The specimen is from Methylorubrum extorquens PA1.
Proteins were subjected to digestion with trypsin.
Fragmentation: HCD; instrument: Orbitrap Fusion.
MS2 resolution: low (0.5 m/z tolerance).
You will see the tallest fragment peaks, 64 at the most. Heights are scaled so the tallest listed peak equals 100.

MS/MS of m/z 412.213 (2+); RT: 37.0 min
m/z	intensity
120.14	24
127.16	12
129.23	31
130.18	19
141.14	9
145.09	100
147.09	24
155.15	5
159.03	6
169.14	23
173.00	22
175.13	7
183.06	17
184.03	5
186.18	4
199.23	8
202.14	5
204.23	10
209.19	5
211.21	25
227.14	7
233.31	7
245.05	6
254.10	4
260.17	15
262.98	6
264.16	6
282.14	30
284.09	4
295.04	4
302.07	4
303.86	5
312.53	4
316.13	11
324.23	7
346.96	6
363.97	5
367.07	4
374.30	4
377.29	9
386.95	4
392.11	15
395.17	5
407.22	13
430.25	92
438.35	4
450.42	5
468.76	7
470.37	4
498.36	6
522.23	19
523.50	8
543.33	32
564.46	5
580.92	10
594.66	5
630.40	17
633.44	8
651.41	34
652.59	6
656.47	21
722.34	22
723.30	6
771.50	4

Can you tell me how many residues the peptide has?
It has 7 residues.

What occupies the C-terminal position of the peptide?
Lysine, written K.

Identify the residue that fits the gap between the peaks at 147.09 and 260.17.
Gap: 113.08 | Match: leucine or isoleucine (L/I) | Residue mass: 113.08

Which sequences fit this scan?
1. TAEDFLK | secure

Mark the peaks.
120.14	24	immonium F
127.16	12	unknown
129.23	31	unknown
130.18	19	unknown
141.14	9	unknown
145.09	100	a2
147.09	24	y1
155.15	5	b2-H2O
159.03	6	unknown
169.14	23	unknown
173.00	22	b2
175.13	7	unknown
183.06	17	unknown
184.03	5	unknown
186.18	4	unknown
199.23	8	unknown
202.14	5	unknown
204.23	10	unknown
209.19	5	unknown
211.21	25	unknown
227.14	7	unknown
233.31	7	unknown
245.05	6	unknown
254.10	4	unknown
260.17	15	y2
262.98	6	unknown
264.16	6	unknown
282.14	30	unknown
284.09	4	b3-H2O
295.04	4	unknown
302.07	4	b3
303.86	5	unknown
312.53	4	unknown
316.13	11	unknown
324.23	7	unknown
346.96	6	unknown
363.97	5	unknown
367.07	4	unknown
374.30	4	unknown
377.29	9	unknown
386.95	4	unknown
392.11	15	unknown
395.17	5	unknown
407.22	13	y3
430.25	92	unknown
438.35	4	unknown
450.42	5	unknown
468.76	7	unknown
470.37	4	unknown
498.36	6	unknown
522.23	19	y4
523.50	8	unknown
543.33	32	unknown
564.46	5	unknown
580.92	10	unknown
594.66	5	unknown
630.40	17	unknown
633.44	8	unknown
651.41	34	y5
652.59	6	y5 iso1
656.47	21	unknown
722.34	22	y6
723.30	6	y6 iso1
771.50	4	unknown

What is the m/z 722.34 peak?
That's y6 at m/z 722.34, in other words the last 6 residues (AEDFLK), charge 1+.